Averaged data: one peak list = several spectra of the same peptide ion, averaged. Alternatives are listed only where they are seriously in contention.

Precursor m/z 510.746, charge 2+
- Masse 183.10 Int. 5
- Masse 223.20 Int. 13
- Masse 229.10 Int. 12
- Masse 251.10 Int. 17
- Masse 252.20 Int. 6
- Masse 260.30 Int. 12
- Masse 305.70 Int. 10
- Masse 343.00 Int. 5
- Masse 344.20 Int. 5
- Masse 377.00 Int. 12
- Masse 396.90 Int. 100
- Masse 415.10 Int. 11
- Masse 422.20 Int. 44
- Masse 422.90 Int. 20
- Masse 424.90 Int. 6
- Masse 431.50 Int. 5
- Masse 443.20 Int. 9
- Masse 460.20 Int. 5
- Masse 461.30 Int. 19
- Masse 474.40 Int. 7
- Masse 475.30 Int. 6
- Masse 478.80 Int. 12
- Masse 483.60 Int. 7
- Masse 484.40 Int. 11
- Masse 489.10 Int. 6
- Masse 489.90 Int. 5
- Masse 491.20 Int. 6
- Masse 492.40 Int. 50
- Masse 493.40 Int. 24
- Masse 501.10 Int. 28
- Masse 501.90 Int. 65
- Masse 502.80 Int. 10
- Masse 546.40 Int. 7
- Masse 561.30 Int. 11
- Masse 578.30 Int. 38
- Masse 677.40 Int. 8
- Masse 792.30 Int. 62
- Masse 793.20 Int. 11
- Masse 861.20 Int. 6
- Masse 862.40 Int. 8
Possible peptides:
  LDDVSETNK - 98%
Modifications: none; Chemical formula: C41H69N11O19; Calculated monoisotopic mass: 1019.4771 Da; Explained intensity: 46%; Residues the ladder does not order: L1-D2, E6-K9
Marked peaks: 396.90 = y7^2+, 501.90 = precursor-H2O^2+, 792.30 = y7, 578.30 = y5, 229.10 = b2, 561.30 = y5-NH3, 793.20 = y7 isotope, 443.20 = b4, 677.40 = y6, 491.20 = y4

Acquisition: The sample originates from Schizosaccharomyces pombe. Which fragmentation method? CID. Expect fragment mass errors of up to 0.5 m/z.